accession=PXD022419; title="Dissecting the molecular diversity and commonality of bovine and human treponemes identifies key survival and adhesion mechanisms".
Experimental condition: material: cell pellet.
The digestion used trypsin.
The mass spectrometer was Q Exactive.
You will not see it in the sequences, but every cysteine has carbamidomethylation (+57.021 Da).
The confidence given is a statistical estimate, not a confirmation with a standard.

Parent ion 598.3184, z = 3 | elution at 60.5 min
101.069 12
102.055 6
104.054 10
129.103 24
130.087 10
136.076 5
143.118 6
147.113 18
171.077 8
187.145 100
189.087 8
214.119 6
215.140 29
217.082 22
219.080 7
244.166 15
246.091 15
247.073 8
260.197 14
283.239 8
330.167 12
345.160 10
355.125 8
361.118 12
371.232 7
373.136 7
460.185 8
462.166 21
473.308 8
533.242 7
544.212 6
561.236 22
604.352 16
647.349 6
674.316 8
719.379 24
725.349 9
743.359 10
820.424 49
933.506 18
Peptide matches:
1. TLTDSSVGVITDMNVIK, 99%
Modified residues: none; Formula: C76H133N19O28S; Explained intensity: 78%; Backbone bonds with an ion: 8 of 16; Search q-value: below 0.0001; Source protein: Acetate kinase (ackA, A0AA87TG05); Stretches of unproven order: T1-L2, T3-V9, N14-V15
Fragment assignments:
104.054  immonium M
129.103  y1-H2O
130.087  y1-NH3
147.113  y1
187.145  a2
189.087  int. TD-CO
214.119  int. NV
215.140  b2
217.082  int. TD
219.080  int. DM-CO
246.091  int. MN
247.073  int. DM
260.197  y2
330.167  int. LTD
345.160  int. MNV
361.118  int. DMN
371.232  int. GVIT
460.185  int. DMNV
462.166  int. TDMN
473.308  y4
604.352  y5
719.379  y6
743.359  b8-H2O
820.424  y7
933.506  y8